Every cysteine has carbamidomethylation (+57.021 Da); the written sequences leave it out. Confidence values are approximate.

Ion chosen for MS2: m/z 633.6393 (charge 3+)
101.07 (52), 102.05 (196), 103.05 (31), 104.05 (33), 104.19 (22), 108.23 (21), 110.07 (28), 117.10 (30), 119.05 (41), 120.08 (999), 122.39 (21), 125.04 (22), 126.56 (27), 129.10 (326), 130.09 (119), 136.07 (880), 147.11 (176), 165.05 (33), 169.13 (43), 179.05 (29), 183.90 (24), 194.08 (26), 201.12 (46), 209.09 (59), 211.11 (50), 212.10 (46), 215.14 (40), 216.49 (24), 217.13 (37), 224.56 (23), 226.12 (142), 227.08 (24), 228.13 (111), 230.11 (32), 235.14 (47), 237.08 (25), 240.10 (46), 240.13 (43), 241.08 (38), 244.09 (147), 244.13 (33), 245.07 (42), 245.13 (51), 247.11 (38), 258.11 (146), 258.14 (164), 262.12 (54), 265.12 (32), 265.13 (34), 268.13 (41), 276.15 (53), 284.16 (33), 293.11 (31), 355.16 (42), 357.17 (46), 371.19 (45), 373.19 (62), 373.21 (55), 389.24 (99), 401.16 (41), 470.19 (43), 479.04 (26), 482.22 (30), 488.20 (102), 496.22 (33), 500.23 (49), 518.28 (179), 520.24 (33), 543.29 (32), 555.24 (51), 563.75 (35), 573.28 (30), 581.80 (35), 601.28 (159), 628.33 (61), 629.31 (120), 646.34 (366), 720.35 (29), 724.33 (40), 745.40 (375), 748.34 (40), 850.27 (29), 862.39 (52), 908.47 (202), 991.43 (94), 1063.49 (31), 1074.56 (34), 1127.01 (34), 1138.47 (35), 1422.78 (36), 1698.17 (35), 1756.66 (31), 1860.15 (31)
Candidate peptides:
1. DKEDIFNEYVQELEK (confidence 0.99)
Molecular formula: C84H127N19O31 | Monoisotopic mass: 1897.8945 Da | Mass error: +0.8 ppm | Bonds covered: 12 of 14 | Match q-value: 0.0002 | Observed mass: 1897.896 Da | Residues the ladder does not order: D1-K2, E3-D4
Annotated peaks: 147.11 is y1, 276.15 is y2, 389.24 is y3, 518.28 is y4, 646.34 is y5, 745.40 is y6, 373.21 is y6++, 908.47 is y7, 244.13 is b2, 488.20 is b4, 601.28 is b5, 748.34 is b6, 862.39 is b7, 991.43 is b8, 496.22 is b8++, 129.10 is y1-H2O, 130.09 is y1-NH3, 258.14 is y2-H2O, 628.33 is y5-H2O, 629.31 is y5-NH3, 226.12 is b2-H2O, 355.16 is b3-H2O, 470.19 is b4-H2O, 573.28 is a5, 228.13 is internal VQ, 230.11 is internal QE-CO, 240.10 is internal QE-H2O, 244.09 is internal NE, 245.07 is internal ED, 258.11 is internal QE, 262.12 is internal FN, 265.12 is internal EY-CO, 293.11 is internal EY, 357.17 is internal VQE, 371.19 is internal QEL, 500.23 is internal QELE, 520.24 is internal EYVQ, 101.07 is Q immonium, 102.05 is E immonium, 120.08 is F immonium, 136.07 is Y immonium

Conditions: Source organism: Brugia malayi. Recorded for this sample: material: whole worms; time: adult female; treatment: PNGase F deglycosylation in 18O water; extract: total tryptic peptides (no enrichment). For digestion, trypsin was used. Acquired on Q Exactive with HCD.